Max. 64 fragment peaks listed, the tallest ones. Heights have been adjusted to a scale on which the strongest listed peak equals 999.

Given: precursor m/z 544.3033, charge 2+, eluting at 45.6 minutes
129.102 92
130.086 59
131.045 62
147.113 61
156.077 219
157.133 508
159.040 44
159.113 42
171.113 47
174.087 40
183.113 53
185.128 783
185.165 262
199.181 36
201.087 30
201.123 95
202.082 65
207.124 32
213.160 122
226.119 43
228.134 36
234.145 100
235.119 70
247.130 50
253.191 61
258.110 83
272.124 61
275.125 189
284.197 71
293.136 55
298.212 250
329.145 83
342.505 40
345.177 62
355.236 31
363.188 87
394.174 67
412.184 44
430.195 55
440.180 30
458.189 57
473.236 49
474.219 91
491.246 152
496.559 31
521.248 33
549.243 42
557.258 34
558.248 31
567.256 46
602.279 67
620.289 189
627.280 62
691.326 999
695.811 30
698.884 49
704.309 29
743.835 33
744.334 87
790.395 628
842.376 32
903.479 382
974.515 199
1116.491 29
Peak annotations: y1+ at 147.113; y2+ at 234.145; y3+ at 363.188; y4+ at 491.246; y5+ at 620.289; y6+ at 691.326; y7+ at 790.395; y8+ at 903.479; y9+ at 974.515; b2+ at 185.128; b3+ at 298.212; y1-H2O+ at 129.102; y1-NH3+ at 130.086; y3-H2O+ at 345.177; y4-H2O+ at 473.236; y4-NH3+ at 474.219; y5-H2O+ at 602.279; a2+ at 157.133; internal VA at 171.113; internal LV-CO at 185.165; internal AE at 201.087; internal LV at 213.160; internal EQ at 258.110; internal ALV at 284.197; internal AEQ at 329.145; internal ALVA at 355.236; internal AEQE at 458.189
First choice: LALVAEQESK (confidence 99%)
Modified residues: none; Monoisotopic mass: 1086.5921 Da; Bonds covered: 9 of 9; Measured neutral mass: 1086.592 Da; Peptide ends: one end was not made by the enzyme; Order not fixed by the main ion series: none

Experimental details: Digestion of the proteins employed trypsin. These are HCD spectra acquired on Orbitrap Exploris 480.